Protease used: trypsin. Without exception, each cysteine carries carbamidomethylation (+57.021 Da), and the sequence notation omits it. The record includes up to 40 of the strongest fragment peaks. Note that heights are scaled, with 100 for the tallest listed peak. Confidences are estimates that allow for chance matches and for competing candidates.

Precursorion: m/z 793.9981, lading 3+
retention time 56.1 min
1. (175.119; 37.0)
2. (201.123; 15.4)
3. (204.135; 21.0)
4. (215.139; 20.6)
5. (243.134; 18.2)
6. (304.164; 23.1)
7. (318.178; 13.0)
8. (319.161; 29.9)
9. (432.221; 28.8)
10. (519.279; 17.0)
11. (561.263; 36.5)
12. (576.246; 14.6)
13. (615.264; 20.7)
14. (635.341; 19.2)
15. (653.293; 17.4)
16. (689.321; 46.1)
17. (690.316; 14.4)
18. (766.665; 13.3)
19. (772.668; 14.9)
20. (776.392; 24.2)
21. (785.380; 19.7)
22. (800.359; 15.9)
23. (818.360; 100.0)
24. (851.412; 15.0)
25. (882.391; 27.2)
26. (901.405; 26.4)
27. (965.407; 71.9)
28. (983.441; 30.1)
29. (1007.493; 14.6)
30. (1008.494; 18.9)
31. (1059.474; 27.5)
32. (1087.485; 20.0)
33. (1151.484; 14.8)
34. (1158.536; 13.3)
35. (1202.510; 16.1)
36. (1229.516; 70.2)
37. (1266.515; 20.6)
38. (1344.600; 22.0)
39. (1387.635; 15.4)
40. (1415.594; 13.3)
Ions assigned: 818.360 -> y_6 | 965.407 -> y_7 | 1229.516 -> b_12 | 689.321 -> y_5 | 175.119 -> y_1 | 561.263 -> y_4 | 983.441 -> b_10 | 432.221 -> y_3 | 882.391 -> b_9 | 901.405 -> y_7-CH4SO | 304.164 -> y_2 | 615.264 -> b_12²⁺ | 1266.515 -> y_9 | 1087.485 -> y_8-CH4SO | 653.293 -> b_6 | 1202.510 -> y_9-CH4SO | 800.359 -> y_6-H2O | 772.668 -> prec-CH4SO³⁺ | 1151.484 -> y_8 | 576.246 -> y_8²⁺ | 1415.594 -> b_13
Hits:
* IGDTHEGTATMDWM(+15.99)EQEQER, probability 99%
PTMs: oxidation on M14 | Molecular formula: C96H146N28O39S2 | Share of listed intensity explained: 65% | Cleavages seen: 12 of 19